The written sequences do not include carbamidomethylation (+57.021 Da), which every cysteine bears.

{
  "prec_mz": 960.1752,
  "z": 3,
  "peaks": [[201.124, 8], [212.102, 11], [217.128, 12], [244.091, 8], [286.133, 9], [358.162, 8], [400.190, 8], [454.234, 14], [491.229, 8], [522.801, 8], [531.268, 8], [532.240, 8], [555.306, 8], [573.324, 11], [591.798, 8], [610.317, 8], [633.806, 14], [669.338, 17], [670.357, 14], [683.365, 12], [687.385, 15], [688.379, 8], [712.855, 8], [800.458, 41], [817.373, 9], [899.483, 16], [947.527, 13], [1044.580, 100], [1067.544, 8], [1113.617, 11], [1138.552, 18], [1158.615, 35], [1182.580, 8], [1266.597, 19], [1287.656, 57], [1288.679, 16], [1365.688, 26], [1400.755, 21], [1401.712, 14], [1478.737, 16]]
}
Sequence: LGDPAEYAHLAQVIIENPFLNGEVIR 90%
Formula: C131H204N34O39 | Calculated mass: 2877.5025 Da | Mass error: +0.4 ppm | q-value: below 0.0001 | From protein: 3-hydroxyacyl-CoA dehydrogenase type-2 (HSD17B10, A0A8D1WB63) | Organism: Sus scrofa | Precursor neutral mass: 2877.504 Da | Residues whose order the peaks leave open: L1-A5, E6-A8, H9-A11, N21-R26
Peak labels:
212.102,internal NP
244.091,internal EN
454.234,b5
522.801,y9^2
532.240,internal PAEYA
633.806,b12^2
670.357,y6-NH3
687.385,y6
800.458,y7
817.373,b8
947.527,y8
1044.580,y9
1138.552,b11
1158.615,y10
1266.597,b12
1287.656,y11
1288.679,y23-NH3^2
1365.688,b13
1400.755,y12
1478.737,b14

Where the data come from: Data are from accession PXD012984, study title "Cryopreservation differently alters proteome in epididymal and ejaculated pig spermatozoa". The sample analysed here came from Sus scrofa domesticus. The sample: material: spermatozoa. For digestion, trypsin was used. The data come from TripleTOF 5600.